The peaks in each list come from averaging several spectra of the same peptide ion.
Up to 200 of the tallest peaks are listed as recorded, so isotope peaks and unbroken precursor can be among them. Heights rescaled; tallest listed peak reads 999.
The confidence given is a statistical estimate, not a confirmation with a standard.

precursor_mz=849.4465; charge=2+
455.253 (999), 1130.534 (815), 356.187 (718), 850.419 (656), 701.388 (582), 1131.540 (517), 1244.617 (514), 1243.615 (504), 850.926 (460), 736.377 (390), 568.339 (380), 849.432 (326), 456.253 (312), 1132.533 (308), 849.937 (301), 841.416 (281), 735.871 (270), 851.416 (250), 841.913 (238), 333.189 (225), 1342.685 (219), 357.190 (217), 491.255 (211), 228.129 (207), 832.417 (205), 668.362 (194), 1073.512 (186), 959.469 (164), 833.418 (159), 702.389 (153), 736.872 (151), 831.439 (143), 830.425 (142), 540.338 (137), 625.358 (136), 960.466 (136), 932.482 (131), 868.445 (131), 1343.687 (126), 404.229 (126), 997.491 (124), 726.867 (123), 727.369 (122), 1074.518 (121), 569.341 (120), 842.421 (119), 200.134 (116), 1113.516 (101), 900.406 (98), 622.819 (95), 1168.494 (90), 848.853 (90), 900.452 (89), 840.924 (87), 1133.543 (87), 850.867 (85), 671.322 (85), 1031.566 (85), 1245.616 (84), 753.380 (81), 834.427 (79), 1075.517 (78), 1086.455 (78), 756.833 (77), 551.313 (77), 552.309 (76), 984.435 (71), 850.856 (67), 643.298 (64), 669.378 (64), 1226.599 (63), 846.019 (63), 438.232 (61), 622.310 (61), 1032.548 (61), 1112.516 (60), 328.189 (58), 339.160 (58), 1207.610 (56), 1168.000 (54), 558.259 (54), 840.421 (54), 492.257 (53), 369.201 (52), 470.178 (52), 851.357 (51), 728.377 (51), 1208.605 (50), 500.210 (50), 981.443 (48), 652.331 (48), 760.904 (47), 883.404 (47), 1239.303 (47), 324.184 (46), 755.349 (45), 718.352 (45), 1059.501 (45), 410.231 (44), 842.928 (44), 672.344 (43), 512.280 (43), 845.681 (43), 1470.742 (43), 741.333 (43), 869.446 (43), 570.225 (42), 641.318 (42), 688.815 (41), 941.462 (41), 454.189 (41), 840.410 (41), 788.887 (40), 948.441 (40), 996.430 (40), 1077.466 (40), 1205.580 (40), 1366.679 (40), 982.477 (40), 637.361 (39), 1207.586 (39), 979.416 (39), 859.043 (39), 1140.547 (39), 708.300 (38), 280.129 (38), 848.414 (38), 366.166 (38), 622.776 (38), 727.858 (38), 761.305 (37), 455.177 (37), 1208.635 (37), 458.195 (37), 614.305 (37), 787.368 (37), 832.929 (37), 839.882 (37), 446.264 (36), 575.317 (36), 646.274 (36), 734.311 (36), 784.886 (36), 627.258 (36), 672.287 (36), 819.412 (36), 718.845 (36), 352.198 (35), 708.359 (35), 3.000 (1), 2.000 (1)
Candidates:
1) NIQVIGNEEPISAWK 99%
Modified residues: none
Bond coverage: 11 of 14
Interpreted peaks:
200.134: a2
228.129: b2
328.189: a3
333.189: y2
339.160: b3-NH3
356.187: b3
357.190: b3+i
404.229: y3
438.232: b4-NH3
455.253: b4
456.253: b4+i
470.178: NEEP internal
491.255: y4
492.257: y4+i
540.338: a5
551.313: b5-NH3
568.339: b5
569.341: b5+i
622.310: y11(2+)
625.358: b6
701.388: y6
702.389: y6+i
726.867: y13-H2O(2+)
727.369: y13-H2O(2+)+i
727.858: y13-H2O(2+)+2i
735.871: y13(2+)
736.377: y13(2+)+i
736.872: y13(2+)+2i
830.425: y7
831.439: y7+i
840.421: parent-H2O(2+)
840.924: parent-NH3(2+)
849.432: parent(2+)
849.937: parent(2+)+i
868.445: b8
869.446: b8+i
941.462: y8-H2O
959.469: y8
960.466: y8+i
997.491: b9
1073.512: y9
1074.518: y9+i
1075.517: y9+2i
1112.516: y10-H2O
1113.516: y10-NH3
1130.534: y10
1131.540: y10+i
1132.533: y10+2i
1133.543: y10+3i
1207.610: b11
1208.605: b11+i
1226.599: y11-NH3
1243.615: y11
1244.617: y11+i
1245.616: y11+2i
1342.685: y12
1343.687: y12+i
1470.742: y13

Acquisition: The sample under study is from Zea mays. Fragmented using CID.